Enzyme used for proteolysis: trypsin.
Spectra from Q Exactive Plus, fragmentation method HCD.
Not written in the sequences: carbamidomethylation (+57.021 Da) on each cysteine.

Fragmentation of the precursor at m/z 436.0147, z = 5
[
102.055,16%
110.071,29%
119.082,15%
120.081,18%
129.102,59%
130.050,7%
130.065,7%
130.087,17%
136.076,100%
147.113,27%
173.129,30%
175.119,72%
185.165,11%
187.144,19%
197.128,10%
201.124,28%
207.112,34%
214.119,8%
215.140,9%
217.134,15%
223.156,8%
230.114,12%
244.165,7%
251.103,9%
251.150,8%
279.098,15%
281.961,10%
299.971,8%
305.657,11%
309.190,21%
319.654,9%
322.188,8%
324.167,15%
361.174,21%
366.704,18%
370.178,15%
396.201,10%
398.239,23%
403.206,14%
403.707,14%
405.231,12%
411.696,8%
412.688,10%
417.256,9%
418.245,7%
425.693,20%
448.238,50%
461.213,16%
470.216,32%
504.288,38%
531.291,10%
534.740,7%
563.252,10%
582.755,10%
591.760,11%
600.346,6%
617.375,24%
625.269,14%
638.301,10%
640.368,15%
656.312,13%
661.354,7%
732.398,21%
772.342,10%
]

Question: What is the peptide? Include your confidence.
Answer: GTRGEHTEAEGGVYDISNKR - secure

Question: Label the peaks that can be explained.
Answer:
  175.119 y(1)
  417.256 y(3)
  504.288 y(4)
  617.375 y(5)
  309.190 y(5)²⁺
  732.398 y(6)
  366.704 y(6)²⁺
  448.238 y(7)²⁺
  638.301 b(6)
  319.654 b(6)²⁺
  370.178 b(7)²⁺
  470.216 b(9)²⁺
  534.740 b(10)²⁺
  563.252 b(11)²⁺
  591.760 b(12)²⁺
  600.346 y(5)-NH3
  361.174 b(7)-H2O²⁺
  425.693 b(8)-H2O²⁺
  461.213 b(9)-H2O²⁺
  582.755 b(12)-H2O²⁺
  173.129 internal IS-CO
  201.124 internal IS
  214.119 internal GGV
  251.103 internal YD-CO
  279.098 internal YD
  102.055 imm E
  110.071 imm H
  136.076 imm Y

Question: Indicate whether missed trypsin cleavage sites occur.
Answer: 2 altogether: after R3 and K19.

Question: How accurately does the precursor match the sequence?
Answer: By calculation the m/z is 436.0134, which means an error of +3.0 ppm.